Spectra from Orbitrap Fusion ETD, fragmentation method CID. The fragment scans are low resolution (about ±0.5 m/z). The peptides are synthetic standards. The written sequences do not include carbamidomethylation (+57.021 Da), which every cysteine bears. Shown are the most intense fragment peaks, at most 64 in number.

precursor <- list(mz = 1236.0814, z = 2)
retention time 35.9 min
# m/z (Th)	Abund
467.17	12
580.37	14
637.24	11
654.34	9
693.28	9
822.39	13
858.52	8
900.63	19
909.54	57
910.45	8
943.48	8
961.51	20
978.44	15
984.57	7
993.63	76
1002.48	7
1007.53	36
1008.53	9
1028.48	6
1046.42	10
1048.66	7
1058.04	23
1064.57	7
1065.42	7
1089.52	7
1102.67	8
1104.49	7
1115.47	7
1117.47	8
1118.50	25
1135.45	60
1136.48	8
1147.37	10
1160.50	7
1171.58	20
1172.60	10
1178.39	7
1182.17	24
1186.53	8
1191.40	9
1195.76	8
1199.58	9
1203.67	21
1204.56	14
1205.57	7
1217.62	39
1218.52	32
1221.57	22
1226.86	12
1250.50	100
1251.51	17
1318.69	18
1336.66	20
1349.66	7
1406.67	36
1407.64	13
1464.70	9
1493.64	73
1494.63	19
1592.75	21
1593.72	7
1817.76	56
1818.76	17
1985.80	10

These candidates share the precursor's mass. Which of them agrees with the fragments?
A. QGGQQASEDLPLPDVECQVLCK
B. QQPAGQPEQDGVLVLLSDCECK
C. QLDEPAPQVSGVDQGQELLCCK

Selected: C, QLDEPAPQVSGVDQGQELLCCK.

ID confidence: 99%
Fragment annotation:
- y3, 467.17
- y4, 580.37
- b6-NH3, 637.24
- b6, 654.34
- y5, 693.28
- y6, 822.39
- y16-H2O^2, 900.63
- y16^2, 909.54
- b9-NH3, 961.51
- b9, 978.44
- y18-H2O^2, 984.57
- y18^2, 993.63
- y8, 1007.53
- y8 M+1, 1008.53
- y19^2, 1058.04
- b10, 1065.42
- b11-H2O, 1104.49
- y20^2, 1115.47
- y9-H2O, 1117.47
- y9-NH3, 1118.50
- y9, 1135.45
- y9 M+1, 1136.48
- b12-H2O, 1203.67
- b12, 1221.57
- prec-H2O^2, 1226.86
- y10, 1250.50
- y10 M+1, 1251.51
- b13-H2O, 1318.69
- b13, 1336.66
- y11, 1349.66
- y12, 1406.67
- y12 M+1, 1407.64
- b14, 1464.70
- y13, 1493.64
- y13 M+1, 1494.63
- y14, 1592.75
- y14 M+1, 1593.72
- y16, 1817.76
- y16 M+1, 1818.76
- y18, 1985.80